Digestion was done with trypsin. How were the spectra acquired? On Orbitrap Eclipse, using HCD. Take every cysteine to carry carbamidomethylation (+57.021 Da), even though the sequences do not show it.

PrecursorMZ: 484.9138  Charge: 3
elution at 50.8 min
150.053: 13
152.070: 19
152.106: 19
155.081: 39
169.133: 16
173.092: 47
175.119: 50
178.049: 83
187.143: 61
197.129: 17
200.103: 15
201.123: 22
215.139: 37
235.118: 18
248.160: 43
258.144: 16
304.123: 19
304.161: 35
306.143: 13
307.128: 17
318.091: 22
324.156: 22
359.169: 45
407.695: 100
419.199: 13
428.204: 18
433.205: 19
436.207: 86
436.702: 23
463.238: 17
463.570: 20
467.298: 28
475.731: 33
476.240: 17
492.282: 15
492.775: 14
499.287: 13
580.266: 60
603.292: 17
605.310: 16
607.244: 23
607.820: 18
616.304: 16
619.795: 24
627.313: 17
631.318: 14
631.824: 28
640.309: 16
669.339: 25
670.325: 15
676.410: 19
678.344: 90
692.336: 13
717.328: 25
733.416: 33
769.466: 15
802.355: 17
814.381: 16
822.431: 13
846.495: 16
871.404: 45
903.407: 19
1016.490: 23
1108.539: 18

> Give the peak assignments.
248.160 y2 +TK
605.310 y5 +DLE
733.416 y6 +K
846.495 y7 +I
492.282 y8^2 +H
678.344 y12^2
155.081 b2 +PG
607.244 b6
304.123 b6^2
603.292 b11^2
669.339 y12-18^2

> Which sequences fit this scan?
PGAEDHIKDLETK [very strong, 99%]